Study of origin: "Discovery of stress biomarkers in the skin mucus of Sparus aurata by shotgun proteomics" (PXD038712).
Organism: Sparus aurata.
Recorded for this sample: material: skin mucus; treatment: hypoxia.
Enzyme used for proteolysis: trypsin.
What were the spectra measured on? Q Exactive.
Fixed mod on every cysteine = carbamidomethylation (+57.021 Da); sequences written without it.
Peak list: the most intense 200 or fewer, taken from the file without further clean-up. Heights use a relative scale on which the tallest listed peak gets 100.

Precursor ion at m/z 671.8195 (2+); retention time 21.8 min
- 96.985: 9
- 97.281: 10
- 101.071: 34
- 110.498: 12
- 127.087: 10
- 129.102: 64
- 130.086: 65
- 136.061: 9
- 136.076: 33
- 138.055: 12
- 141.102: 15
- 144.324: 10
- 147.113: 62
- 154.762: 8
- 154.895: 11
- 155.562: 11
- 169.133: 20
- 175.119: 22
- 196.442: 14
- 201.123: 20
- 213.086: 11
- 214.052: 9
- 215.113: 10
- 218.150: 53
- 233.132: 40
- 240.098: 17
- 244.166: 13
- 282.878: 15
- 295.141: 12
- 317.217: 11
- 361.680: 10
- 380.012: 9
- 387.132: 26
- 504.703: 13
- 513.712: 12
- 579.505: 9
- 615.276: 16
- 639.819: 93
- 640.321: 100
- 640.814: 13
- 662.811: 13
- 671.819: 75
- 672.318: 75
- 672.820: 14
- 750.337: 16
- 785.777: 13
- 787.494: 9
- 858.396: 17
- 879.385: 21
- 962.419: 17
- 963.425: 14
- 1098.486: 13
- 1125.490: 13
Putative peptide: LSYDRDEM(+15.99)VAK
Reliability: almost certain
PTMs: oxidation on M8 | Calculated monoisotopic mass: 1341.6235 Da | Backbone bonds with an ion: 7 of 10 | Source protein: Transaldolase (TALDO1, A0A671TRA6) | Observed mass: 1341.624 Da
Peak assignments: 129.102 = y1-H2O | 130.086 = y1-NH3 | 136.076 = Y immonium | 147.113 = y1 | 201.123 = b2 | 218.150 = y2 | 317.217 = y3 | 504.703 = b8-H2O++ | 513.712 = b8++ | 615.276 = y10++ | 639.819 = parent-CH4SO++ | 640.321 = parent-CH4SO++ iso1 | 662.811 = parent-H2O++ | 671.819 = parent++ | 672.318 = parent++ iso1 | 672.820 = parent++ iso2 | 750.337 = b6 | 879.385 = b7 | 962.419 = y8-NH3 | 963.425 = y8-NH3 iso1 | 1125.490 = b9